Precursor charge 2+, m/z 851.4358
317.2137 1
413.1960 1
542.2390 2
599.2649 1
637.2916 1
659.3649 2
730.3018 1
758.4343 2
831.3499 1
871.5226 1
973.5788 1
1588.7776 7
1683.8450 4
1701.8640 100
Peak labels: [(1701.8640, "precursor"), (1588.7776, "y15"), (542.2390, "b5"), (659.3649, "y6"), (758.4343, "y7"), (871.5226, "y8"), (730.3018, "b7"), (317.2137, "y3"), (831.3499, "b8"), (413.1960, "b4"), (599.2649, "b6")]
Hits: {"LPDSEGMTLVNDIVAK": 0.99}
Calculated mass: 1700.8655 Da
Mass error: -5.0 ppm
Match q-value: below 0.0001
Observed mass: 1700.857 Da

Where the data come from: For digestion, trypsin was used.